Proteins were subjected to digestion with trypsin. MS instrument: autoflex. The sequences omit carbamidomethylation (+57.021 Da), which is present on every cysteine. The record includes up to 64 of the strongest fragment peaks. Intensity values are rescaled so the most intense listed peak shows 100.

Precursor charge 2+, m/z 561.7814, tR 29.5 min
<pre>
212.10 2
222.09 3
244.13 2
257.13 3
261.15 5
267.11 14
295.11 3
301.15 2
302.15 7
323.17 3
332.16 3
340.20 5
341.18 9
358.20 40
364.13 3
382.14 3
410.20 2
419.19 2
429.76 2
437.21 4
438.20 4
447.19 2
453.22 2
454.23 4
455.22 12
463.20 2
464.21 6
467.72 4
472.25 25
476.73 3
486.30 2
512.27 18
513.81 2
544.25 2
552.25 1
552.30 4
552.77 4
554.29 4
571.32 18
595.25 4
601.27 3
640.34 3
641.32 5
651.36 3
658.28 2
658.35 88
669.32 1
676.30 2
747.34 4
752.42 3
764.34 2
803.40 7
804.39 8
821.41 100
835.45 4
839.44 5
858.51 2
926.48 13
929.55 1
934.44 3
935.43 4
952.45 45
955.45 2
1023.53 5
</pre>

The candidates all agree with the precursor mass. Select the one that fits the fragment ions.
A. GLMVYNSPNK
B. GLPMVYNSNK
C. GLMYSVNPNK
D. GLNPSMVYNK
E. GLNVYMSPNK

The answer is GLMYSVNPNK, option C.

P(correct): 99%
Ions assigned: y2 (261.15); y3 (358.20); y4 (472.25); y5 (571.32); y6 (658.35); y7 (821.41); y8 (952.45); y8(2+) (476.73); b3 (302.15); b5 (552.25); y2-NH3 (244.13); y3-H2O (340.20); y3-NH3 (341.18); y4-NH3 (455.22); y5-NH3 (554.29); y6-H2O (640.34); y6-NH3 (641.32); y7-H2O (803.40); y7-NH3 (804.39); y8-H2O (934.44); y8-NH3 (935.43); y8-H2O(2+) (467.72); b7-H2O (747.34); precursor-H2O(2+) (552.77); internal-MY-CO (267.11); internal-MY (295.11); internal-SVN (301.15); internal-MYS-H2O (364.13); internal-MYS (382.14); internal-YSVN (464.21)
Probably co-isolated: VPSSTVEYLK/2 at m/z 561.80, with y4 (552.30); y5 (651.36); y6 (752.42); y7 (839.44); y8 (926.48); y9 (1023.53)